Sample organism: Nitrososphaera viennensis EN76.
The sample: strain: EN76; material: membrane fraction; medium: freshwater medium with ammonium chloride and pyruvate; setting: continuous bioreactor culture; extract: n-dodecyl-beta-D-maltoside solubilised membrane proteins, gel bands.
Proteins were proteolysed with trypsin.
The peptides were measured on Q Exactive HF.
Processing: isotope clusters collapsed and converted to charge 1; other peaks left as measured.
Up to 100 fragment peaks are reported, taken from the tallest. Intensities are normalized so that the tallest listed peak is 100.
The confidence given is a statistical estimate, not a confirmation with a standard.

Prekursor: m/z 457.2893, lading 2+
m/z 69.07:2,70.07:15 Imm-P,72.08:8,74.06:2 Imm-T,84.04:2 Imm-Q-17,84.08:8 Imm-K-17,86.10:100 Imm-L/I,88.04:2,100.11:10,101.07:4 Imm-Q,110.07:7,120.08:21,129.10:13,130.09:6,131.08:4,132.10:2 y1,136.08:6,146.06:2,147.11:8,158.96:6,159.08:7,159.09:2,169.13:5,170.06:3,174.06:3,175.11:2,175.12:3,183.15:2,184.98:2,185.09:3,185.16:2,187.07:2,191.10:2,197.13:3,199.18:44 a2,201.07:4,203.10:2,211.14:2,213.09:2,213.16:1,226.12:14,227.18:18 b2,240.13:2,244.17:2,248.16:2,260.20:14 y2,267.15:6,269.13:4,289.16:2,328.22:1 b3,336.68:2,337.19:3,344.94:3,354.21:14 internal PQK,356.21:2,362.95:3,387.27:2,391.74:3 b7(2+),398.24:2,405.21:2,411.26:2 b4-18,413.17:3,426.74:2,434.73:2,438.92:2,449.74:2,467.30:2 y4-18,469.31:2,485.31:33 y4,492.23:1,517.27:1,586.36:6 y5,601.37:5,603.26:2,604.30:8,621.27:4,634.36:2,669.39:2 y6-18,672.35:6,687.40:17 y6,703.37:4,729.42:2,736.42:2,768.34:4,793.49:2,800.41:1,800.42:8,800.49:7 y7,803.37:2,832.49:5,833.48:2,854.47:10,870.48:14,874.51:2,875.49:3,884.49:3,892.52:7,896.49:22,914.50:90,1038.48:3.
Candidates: {"ILTTPQKL": "99%"}
Modifications: none
Chemical formula: C42H76N10O12
Calculated mass: 912.5644 Da
Error: -0.4 ppm
Intensity explained: 41%
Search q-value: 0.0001
Protein: Putative NAD-dependent alcohol dehydrogenase (adh4, A0A060HUC6)
Taxon: Nitrososphaera viennensis
Precursor neutral mass: 912.564 Da